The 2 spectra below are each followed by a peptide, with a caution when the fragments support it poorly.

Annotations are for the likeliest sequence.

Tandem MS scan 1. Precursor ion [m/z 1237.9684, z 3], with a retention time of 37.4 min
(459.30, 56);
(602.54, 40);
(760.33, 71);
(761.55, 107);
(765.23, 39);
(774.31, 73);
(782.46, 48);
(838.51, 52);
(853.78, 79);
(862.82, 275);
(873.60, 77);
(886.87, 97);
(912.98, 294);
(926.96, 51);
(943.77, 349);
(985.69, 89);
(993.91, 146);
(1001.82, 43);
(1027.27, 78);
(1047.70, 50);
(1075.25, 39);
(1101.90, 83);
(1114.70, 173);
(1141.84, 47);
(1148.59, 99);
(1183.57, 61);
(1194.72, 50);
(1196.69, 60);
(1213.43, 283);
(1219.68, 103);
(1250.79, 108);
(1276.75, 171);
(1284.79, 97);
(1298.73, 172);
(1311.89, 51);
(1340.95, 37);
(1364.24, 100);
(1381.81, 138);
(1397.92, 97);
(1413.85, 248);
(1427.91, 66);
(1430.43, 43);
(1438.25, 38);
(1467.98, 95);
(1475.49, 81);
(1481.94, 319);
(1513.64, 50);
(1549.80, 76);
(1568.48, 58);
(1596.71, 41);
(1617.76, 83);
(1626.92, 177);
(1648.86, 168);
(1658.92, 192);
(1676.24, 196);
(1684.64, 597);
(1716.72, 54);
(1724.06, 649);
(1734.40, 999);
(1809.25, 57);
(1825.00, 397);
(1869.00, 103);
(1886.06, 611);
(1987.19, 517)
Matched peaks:
  873.60 y8
  1250.79 y11 +TEF
  1413.85 y12 +Y
  1626.92 y14 +NV
  1724.06 y15 +P
  862.82 y15^2
  1825.00 y16 +T
  912.98 y16^2
  1298.73 y23^2
  459.30 b4
  1114.70 b10
  1284.79 b12 +VA
  1658.92 b15 +NFI
  886.87 b16^2 +N
  1886.06 b17 +L
  943.77 b17^2
  1987.19 b18 +T
  993.91 b18^2
  1648.86 b29^2
  1684.64 b30^2 +A
  1196.69 b11-NH3
  1381.81 b13-NH3
  1869.00 b17-NH3
Candidate: QSENPQTTDIVANFINLTPNVYTEFLFQAAVPK picked at isotope +2
Confidence: probable, 90%
Next best: none found
Molecular formula: C169H257N41O53
Order not fixed by the main ion series: Q1-N4, P5-I10, V11-A12, N13-I15, N20-V21, T23-F25, L26-A29, V31-K33

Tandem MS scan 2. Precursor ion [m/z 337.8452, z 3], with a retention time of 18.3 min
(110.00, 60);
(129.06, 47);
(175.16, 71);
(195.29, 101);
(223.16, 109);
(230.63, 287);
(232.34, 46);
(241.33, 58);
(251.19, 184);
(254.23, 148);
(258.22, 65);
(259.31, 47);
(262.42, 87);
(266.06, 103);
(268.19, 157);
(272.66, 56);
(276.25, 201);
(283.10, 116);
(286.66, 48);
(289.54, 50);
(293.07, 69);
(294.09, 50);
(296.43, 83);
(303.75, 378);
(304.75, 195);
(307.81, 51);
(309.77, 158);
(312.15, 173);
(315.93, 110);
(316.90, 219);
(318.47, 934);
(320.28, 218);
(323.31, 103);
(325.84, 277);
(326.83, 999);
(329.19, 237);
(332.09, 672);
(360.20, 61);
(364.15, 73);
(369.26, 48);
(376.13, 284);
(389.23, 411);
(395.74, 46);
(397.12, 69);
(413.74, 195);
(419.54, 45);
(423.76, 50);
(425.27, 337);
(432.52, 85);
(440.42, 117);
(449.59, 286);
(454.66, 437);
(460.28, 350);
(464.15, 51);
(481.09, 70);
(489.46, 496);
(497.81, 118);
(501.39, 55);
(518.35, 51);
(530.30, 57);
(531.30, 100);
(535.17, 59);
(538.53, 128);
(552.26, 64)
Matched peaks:
  460.28 y4
  230.63 y4^2
  552.26 b4
  276.25 y2 or b2
  332.09 precursor-H2O^3
Candidate: KFM(ox)EIAEK
Confidence: possible, 60%
Next best: none found

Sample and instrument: Sampled organism(s): Arabidopsis thaliana. The digest was prepared with trypsin. Expect fragment mass errors of up to 0.5 m/z.